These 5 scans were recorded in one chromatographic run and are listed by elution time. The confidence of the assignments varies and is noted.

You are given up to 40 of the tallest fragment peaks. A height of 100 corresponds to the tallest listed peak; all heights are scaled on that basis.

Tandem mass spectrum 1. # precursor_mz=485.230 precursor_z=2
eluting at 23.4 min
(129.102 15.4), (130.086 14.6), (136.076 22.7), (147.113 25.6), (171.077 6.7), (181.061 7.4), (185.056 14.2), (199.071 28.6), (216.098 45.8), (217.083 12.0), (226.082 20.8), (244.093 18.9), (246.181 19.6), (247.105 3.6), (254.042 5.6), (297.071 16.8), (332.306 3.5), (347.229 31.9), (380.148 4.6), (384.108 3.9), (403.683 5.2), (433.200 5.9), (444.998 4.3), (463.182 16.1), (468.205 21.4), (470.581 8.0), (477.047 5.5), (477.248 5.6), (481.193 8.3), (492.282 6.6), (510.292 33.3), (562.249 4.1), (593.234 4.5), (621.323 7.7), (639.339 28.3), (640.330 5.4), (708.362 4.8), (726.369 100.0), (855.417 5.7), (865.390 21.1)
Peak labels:
  147.113 y1
  246.181 y2
  347.229 y3
  510.292 y4
  639.339 y5
  726.369 y6
  855.417 y7
  244.093 b2
  129.102 y1-H2O
  130.086 y1-NH3
  492.282 y4-H2O
  621.323 y5-H2O
  708.362 y6-H2O
  226.082 b2-H2O
  216.098 a2
  199.071 int. ES-H2O
  217.083 int. ES
  380.148 int. SEY
  481.193 int. SEYT
  136.076 imm. Y
Possible identities:
1. NESEYTVK, 99%
Chemical formula: C41H64N10O17; Measured neutral mass: 968.445 Da; Stretches of unproven order: none

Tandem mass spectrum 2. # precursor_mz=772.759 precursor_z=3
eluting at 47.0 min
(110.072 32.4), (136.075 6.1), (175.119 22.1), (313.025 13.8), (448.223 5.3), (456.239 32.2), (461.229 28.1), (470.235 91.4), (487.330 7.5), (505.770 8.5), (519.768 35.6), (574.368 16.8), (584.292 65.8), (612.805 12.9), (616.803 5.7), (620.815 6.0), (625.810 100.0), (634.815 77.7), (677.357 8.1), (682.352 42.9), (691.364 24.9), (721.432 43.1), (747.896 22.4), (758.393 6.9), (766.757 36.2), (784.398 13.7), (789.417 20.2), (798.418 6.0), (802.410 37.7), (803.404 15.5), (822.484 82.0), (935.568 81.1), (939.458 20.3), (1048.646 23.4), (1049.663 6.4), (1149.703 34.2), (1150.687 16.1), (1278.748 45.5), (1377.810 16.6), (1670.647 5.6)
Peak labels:
  175.119 y1
  487.330 y4
  574.368 y5
  721.432 y6
  822.484 y7
  935.568 y8
  1048.646 y9
  1149.703 y10
  1278.748 y11
  1377.810 y12
  802.410 b7
  939.458 b8
  470.235 b8 2+
  519.768 b9 2+
  584.292 b10 2+
  634.815 b11 2+
  691.364 b12 2+
  747.896 b13 2+
  798.418 b14 2+
  784.398 b7-H2O
  461.229 b8-H2O 2+
  625.810 b11-H2O 2+
  682.352 b12-H2O 2+
  789.417 b14-H2O 2+
  766.757 parent-H2O 3+
  110.072 imm. H
Possible identities:
1. RDLQTSTHVETLLTFSALKR, 99%
Chemical formula: C101H170N30O32; Measured neutral mass: 2315.255 Da; Stretches of unproven order: R1-T7, A17-K19

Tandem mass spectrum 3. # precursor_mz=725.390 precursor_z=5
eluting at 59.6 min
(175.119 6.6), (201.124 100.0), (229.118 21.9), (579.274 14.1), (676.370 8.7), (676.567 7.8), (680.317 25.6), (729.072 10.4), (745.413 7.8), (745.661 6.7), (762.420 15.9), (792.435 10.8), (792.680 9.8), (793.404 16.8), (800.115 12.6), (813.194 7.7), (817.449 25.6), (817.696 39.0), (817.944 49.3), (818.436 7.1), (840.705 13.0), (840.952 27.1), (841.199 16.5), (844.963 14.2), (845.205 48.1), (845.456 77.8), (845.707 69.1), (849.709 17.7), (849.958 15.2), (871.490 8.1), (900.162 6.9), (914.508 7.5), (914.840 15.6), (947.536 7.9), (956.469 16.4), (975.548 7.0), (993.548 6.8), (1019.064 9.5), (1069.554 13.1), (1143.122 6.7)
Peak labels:
  175.119 y1
  579.274 y5
  680.317 y6
  793.404 y7
  956.469 y8
  1069.554 y9
  975.548 y16 2+
  1019.064 y17 2+
  1143.122 y19 2+
  762.420 y19 3+
  800.115 y20 3+
  871.490 y22 3+
  914.508 y23 3+
  947.536 y24 3+
  229.118 b2
  201.124 a2
  914.840 y23 3+ iso1
Possible identities:
1. DLQTSTHVETLLTFSALKRHFKLYLTSSTER, 99%
Chemical formula: C162H260N44O50; Measured neutral mass: 3621.914 Da; Stretches of unproven order: D1-L2, Q3-H7, T10-L11, T13-F14, A16-K22, S27-E30

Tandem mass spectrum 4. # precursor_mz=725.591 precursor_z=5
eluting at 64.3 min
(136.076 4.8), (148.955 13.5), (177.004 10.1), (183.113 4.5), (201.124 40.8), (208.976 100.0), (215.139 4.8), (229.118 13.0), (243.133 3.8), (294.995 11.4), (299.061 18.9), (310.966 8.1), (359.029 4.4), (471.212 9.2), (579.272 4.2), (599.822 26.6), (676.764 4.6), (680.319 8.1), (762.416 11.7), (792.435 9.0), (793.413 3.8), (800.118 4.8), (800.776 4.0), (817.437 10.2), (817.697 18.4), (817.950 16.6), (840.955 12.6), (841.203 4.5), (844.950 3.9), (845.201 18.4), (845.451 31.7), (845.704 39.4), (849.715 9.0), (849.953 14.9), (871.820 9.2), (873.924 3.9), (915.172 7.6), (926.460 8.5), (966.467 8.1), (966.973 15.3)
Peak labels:
  579.272 y5
  680.319 y6
  793.413 y7
  762.416 y19 3+
  800.118 y20 3+
  229.118 b2
  201.124 a2
  136.076 imm. Y
Possible identities:
1. DLQTSTHVETLLTFSALKRHFKLYLTSSTER at M+1, 60%
Measured neutral mass: 3622.919 Da (M+1 peak)

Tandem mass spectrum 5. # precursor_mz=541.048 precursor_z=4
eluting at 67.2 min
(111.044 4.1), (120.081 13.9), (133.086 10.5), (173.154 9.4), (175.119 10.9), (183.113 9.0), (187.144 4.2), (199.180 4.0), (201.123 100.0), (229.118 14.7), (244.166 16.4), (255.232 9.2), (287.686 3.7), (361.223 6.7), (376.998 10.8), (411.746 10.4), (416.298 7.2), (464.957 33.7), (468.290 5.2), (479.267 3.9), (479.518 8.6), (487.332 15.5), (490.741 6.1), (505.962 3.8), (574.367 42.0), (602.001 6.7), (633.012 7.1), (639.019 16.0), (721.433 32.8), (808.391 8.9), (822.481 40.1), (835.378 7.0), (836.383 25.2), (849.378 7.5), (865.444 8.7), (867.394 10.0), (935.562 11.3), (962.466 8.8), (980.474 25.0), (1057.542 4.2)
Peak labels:
  175.119 y1
  416.298 y3
  487.332 y4
  244.166 y4 2+
  574.367 y5
  287.686 y5 2+
  721.433 y6
  361.223 y6 2+
  822.481 y7
  411.746 y7 2+
  935.562 y8
  468.290 y8 2+
  602.001 y16 3+
  229.118 b2
  201.123 a2
  120.081 imm. F
Possible identities:
1. DLQTSTHVETLLTFSALKR at M+1, 90%
Chemical formula: C95H158N26O31; Measured neutral mass: 2160.163 Da (M+1 peak); Stretches of unproven order: D1-L2, T4-L11, L17-K18

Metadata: Taxonomy: Homo sapiens. The proteins had been digested by trypsin. Ion dissociation was performed by HCD.